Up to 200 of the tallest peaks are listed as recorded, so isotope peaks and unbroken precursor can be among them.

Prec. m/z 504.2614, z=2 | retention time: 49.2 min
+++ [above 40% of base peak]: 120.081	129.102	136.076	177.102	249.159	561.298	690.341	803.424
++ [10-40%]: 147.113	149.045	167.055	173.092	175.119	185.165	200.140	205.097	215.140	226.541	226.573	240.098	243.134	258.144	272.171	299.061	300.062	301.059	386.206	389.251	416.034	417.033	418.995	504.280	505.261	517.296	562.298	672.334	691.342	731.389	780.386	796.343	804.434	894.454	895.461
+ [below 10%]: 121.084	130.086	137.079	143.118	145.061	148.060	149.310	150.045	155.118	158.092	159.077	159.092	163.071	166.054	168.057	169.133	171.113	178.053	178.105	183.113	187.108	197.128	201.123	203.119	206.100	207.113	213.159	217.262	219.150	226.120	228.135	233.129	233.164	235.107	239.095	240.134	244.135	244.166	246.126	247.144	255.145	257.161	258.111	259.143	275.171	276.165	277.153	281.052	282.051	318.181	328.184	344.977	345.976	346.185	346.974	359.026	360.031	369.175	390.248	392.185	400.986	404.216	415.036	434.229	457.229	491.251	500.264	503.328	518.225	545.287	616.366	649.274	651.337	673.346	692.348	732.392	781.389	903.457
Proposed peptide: GFIEGDITR, probability 99%
Modifications: none
Precursor error: -0.1 ppm
Matched intensity: 36%
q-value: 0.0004
Protein's organism: Fervidobacterium pennivorans
Measured neutral mass: 1006.508 Da
Termini: one end was not made by the enzyme
Annotation: y1 = 175.119; y2 = 276.165; y3 = 389.251; y5 = 561.298; y6 = 690.341; y7 = 803.424; b2 = 205.097; b3 = 318.181; y1-NH3 = 158.092; y2-NH3 = 259.143; y6-H2O = 672.334; a2 = 177.102; imm F = 120.081; imm F 13C = 121.084; a2 13C = 178.105; b2 13C = 206.100; y5 13C = 562.298; y6 13C = 691.342; y6 13C2 = 692.348; y7 13C = 804.434

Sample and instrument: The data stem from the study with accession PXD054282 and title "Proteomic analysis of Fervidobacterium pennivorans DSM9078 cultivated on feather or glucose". Organism(s): Fervidobacterium pennivorans DSM 9078. Sample details: strain: DSM 9078; genome: CP003260. Peptides were generated by digestion with trypsin. Which instrument? Orbitrap Exploris 480.